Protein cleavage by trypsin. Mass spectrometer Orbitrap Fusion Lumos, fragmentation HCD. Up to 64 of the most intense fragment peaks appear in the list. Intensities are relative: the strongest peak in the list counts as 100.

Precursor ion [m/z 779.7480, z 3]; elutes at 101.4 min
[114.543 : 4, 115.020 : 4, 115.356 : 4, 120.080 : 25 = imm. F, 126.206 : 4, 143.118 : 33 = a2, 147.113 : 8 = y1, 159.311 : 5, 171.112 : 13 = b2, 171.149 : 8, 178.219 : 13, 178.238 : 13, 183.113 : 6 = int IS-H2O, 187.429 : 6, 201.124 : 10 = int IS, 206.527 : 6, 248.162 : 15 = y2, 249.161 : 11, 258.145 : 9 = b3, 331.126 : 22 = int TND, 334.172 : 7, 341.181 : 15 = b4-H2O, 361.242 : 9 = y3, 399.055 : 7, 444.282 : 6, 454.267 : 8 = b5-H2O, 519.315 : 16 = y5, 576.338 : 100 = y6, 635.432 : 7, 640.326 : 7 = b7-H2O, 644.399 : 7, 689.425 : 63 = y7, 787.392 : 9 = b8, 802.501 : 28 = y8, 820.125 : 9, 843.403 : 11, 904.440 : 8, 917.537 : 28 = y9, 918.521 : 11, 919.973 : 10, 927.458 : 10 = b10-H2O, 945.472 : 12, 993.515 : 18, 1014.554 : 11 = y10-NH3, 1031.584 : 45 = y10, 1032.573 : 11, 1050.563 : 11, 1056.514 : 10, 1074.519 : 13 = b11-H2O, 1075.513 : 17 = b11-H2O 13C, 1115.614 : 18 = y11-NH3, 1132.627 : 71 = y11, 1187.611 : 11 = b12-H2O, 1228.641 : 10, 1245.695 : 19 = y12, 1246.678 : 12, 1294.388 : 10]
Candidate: GISTLDAEASFITNDLLGSALTK, near certain, 99%
Modified residues: none
Monoisotopic mass: 2336.2111 Da
Precursor mass error: +4.7 ppm
Intensity explained: 71%
Bonds covered: 14 of 22
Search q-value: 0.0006
Measured neutral mass: 2336.222 Da